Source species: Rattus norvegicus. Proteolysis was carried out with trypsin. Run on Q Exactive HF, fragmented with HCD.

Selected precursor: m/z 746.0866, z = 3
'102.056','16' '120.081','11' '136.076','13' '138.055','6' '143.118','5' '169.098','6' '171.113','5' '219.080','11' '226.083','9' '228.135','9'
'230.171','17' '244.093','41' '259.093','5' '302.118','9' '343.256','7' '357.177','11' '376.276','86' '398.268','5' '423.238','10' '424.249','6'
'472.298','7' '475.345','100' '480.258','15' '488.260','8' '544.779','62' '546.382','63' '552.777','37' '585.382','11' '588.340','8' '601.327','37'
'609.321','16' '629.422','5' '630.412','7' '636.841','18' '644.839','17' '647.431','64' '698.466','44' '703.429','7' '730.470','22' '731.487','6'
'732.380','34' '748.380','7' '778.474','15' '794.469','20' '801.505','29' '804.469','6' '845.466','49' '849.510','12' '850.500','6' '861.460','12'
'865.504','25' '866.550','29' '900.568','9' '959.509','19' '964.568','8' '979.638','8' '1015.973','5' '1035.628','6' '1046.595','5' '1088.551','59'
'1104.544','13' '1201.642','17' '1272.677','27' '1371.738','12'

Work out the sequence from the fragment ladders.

Precursor: m/z 746.0866; charge: 3+; neutral mass: 2235.238 Da.

The y series is read from the C-terminus and starts from water plus a proton (19.018):
y1 376.276: +357.258 = K(+229.16)
y2 475.345: +99.069 = V
y3 546.382: +71.037 = A
y4 647.431: +101.049 = T
y5 794.469: +147.038 = M(+15.99)
y6 865.504: +71.035 = A
y7 964.568: +99.064 = V
Gap between the last y ion and the whole peptide (MH+): 1271.68 = residues left unassigned

The b ladder begins at 1.007 (a proton) and is read from the N-terminus:
b1 343.256: +342.249 = L/I with the terminal +229.16
b2 472.298: +129.042 = E
b4 732.380: +260.082 = a gap that may be E + M (this step gives no order)
b5 845.466: +113.086 = L/I
b6 959.509: +114.043 = N
b7 1088.551: +129.042 = E
b8 1201.642: +113.091 = L/I
b9 1272.677: +71.035 = A
b10 1371.738: +99.061 = V

What the steps support is [+229.1629]-LE[gap 260.082]LNELAVAM[+15.9949]TAVK[+229.1629]; they leave the rest open. Each L may be isoleucine.

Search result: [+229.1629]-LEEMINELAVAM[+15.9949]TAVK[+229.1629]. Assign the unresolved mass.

260.082 Da is EM, whose residues add up to 260.083.
Its calculated mass is 2235.226 Da, and the precursor gives 2235.238.

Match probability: 0.99
Fragment ions: 376.276 -> y(1), 475.345 -> y(2), 546.382 -> y(3), 647.431 -> y(4), 794.469 -> y(5), 865.504 -> y(6), 964.568 -> y(7), 343.256 -> b(1), 472.298 -> b(2), 732.380 -> b(4), 845.466 -> b(5), 959.509 -> b(6), 1088.551 -> b(7), 1201.642 -> b(8), 1272.677 -> b(9), 1371.738 -> b(10), 629.422 -> y(4)-H2O, 630.412 -> y(4)-NH3, 730.470 -> y(5)-CH4SO, 801.505 -> y(6)-CH4SO, 424.249 -> y(6)-H2O²⁺, 900.568 -> y(7)-CH4SO, 143.118 -> internal AV-CO, 171.113 -> internal AV, 219.080 -> internal AM[+15.9949], 226.083 -> internal NE-H2O, 228.135 -> internal IN, 244.093 -> internal NE, 259.093 -> internal EE, 357.177 -> internal INE, 102.056 -> imm(E), 230.171 -> tag ion